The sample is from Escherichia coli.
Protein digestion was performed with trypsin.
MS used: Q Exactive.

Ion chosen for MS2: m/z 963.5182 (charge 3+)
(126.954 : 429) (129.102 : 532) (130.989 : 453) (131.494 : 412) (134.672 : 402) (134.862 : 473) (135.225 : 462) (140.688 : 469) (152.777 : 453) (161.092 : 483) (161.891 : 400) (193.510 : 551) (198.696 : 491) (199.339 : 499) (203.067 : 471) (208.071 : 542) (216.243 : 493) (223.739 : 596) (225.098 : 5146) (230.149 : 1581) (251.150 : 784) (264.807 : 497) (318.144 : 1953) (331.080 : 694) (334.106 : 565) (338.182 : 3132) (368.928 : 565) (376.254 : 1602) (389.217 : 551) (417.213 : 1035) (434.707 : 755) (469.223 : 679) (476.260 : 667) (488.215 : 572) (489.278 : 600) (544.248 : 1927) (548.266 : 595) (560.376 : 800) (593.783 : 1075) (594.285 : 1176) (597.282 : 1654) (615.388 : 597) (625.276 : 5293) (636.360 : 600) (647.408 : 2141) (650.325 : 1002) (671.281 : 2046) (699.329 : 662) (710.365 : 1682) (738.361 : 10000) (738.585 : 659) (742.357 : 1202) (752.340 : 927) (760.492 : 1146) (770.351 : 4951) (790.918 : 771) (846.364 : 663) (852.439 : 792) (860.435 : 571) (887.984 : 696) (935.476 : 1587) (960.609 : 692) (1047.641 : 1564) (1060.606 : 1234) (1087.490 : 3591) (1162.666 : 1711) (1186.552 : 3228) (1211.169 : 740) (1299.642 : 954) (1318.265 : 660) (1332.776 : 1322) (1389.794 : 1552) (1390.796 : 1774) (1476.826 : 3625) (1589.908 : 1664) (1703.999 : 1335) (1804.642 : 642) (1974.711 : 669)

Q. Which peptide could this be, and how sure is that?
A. SHLMSDVPYGVLLSGGLDSSIISAITKK
Match confidence: 0.99
Competing matches: none found

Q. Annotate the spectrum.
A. y3 at 376.254; y5 at 560.376; y6 at 647.408; y7 at 760.492; y9 at 960.609; y10 at 1047.641; y11 at 1162.666; y13 at 1332.776; y14 at 1389.794; y15 at 1476.826; y16 at 1589.908; b2 at 225.098; b3 at 338.182; b4 at 469.223; b6 at 671.281; b7 at 770.351; b10 at 1087.490; b10^2+ at 544.248; b11 at 1186.552; b11^2+ at 593.783; b12 at 1299.642; b12^2+ at 650.325; y1-H2O at 129.102; b7-H2O at 752.340; a7 at 742.357; internal SD at 203.067; internal TK at 230.149; internal HL at 251.150; internal PYG at 318.144; internal MSD at 334.106; internal VPYG at 417.213; b11^2+ isotope at 594.285; y14 isotope at 1390.796

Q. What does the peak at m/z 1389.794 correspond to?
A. m/z 1389.794 is y14: the last 14 residues (GGLDSSIISAITKK), charge 1+.

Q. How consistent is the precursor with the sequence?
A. The theoretical value, m/z 963.5194, yields a relative error of -1.3 ppm.

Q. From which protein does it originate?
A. Asparagine synthetase B [glutamine-hydrolyzing] (asnB, P22106), residues 222 to 249.